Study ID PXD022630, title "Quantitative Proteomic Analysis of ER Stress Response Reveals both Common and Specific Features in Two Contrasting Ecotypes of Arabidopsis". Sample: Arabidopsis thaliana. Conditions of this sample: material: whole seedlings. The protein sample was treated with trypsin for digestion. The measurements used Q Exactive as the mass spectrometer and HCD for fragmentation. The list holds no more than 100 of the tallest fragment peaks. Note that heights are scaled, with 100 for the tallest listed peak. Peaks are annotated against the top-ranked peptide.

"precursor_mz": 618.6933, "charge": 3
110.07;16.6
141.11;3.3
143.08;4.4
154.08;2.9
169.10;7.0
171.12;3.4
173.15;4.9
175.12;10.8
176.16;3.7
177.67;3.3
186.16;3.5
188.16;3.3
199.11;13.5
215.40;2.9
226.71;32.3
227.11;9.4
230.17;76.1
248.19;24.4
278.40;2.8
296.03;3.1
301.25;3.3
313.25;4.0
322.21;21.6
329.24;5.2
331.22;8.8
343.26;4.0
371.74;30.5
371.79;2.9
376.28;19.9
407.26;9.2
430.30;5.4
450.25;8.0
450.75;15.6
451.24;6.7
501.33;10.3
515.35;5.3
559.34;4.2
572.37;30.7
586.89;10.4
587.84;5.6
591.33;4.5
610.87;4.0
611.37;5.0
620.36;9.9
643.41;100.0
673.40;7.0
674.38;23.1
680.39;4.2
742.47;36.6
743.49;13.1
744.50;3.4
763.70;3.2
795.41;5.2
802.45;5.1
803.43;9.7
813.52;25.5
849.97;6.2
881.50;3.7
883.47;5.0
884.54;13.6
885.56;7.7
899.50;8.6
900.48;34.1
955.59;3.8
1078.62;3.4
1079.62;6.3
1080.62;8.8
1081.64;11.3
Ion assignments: 230.17 [whole tag], 331.22 [b1], 376.28 [y1], 430.30 [b2], 450.25 [y6++], 501.33 [b3], 559.34 [y3], 572.37 [b4], 643.41 [b5], 673.40 [y4], 742.47 [b6], 743.49 [b6 M+1], 744.50 [b6 M+2], 802.45 [y5], 813.52 [b7], 881.50 [y6-H2O], 884.54 [b8], 885.56 [b8 M+1], 899.50 [y6], 955.59 [b9]
Peptide candidates:
* [TMT6plex]-TVAAAVAAAPENS[Dehydrated]NK[TMT6plex] (85%)
* none of these (15%)
Chemical formula: C75[13C]8H138N20[15N]2O25 | Mass error: +9.1 ppm | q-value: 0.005 | Observed mass: 1853.058 Da | Residues the ladder does not order: S13-N14